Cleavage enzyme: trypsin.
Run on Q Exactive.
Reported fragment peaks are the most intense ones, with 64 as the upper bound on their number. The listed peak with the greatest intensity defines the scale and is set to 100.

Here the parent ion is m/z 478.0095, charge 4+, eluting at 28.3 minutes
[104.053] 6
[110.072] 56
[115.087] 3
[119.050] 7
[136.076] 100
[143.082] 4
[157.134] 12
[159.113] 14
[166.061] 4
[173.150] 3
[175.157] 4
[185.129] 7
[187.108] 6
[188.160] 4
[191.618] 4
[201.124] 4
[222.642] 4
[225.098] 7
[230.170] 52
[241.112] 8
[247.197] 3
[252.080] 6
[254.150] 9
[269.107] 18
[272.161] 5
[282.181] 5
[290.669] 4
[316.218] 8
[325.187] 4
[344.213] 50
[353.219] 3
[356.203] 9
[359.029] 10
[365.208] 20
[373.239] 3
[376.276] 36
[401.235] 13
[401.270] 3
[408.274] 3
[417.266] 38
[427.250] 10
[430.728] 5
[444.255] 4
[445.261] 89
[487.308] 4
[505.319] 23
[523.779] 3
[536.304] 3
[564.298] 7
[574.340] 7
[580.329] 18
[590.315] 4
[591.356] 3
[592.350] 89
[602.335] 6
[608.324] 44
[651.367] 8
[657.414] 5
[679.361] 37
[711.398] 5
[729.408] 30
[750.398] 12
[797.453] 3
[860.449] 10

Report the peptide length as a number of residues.
The peptide has 13 residues.

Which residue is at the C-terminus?
K = lysine.

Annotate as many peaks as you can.
376.28 (y1+ +K(+229.16)), 505.32 (y2+ +E), 592.35 (y3+ +S), 729.41 (y4+ +H), 365.21 (y4++), 860.45 (y5+ +M), 430.73 (y5++), 523.78 (y7++ +SV), 344.21 (b1+ +(+229.16)-N), 445.26 (b2+ +T), 608.32 (b3+ +Y), 679.36 (b4+ +A), 750.40 (b5+ +A), 487.31 (y2-H2O+), 574.34 (y3-H2O+), 711.40 (y4-H2O+), 356.20 (y4-H2O++), 427.25 (b2-H2O+), 590.32 (b3-H2O+), 316.22 (a1+), 417.27 (a2+), 651.37 (a4+), 115.09 (int AA-CO), 143.08 (int AA), 157.13 (int AL-CO), 159.11 (int SV-CO), 185.13 (int AL), 187.11 (int SV), 201.12 (int LS), 225.10 (int HS), 241.11 (int MH-CO), 254.15 (int ALS-H2O), 269.11 (int MH), 272.16 (int ALS), 104.05 (imm M), 110.07 (imm H), 136.08 (imm Y), 230.17 (cleaved tag)

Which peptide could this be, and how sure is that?
(+229.16)-NTYAALSVMHSEK(+229.16) - 99%